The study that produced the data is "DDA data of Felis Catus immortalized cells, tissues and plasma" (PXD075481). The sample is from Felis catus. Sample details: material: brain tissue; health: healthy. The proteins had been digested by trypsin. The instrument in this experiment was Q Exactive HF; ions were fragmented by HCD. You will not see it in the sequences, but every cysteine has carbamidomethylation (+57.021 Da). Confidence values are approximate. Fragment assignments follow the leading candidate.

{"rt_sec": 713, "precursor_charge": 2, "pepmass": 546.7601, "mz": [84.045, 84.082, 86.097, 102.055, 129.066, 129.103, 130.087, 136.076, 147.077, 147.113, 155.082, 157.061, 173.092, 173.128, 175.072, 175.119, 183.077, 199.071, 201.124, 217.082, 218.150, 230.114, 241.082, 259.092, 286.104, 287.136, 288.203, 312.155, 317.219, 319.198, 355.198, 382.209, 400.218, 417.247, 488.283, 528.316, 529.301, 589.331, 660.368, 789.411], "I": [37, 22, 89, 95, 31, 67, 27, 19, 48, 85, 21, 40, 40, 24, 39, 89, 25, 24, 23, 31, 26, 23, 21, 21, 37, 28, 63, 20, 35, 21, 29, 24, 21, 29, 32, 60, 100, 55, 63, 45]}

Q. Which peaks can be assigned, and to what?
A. 175.119 -> y_1 +R | 288.203 -> y_2 +I | 417.247 -> y_3 +E | 488.283 -> y_4 +A | 589.331 -> y_5 +T | 660.368 -> y_6 +A | 789.411 -> y_7 +E | 175.072 -> b_2 +SS | 400.218 -> y_3-NH3 | 157.061 -> b_2-H2O | 286.104 -> b_3-H2O | 147.077 -> a_2 | 84.045 -> Imm-E-H2O | 86.097 -> Imm-L/I | 102.055 -> Imm-E

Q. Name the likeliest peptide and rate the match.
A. SSEEATAEIR (near certain, 99%)

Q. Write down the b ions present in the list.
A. b2.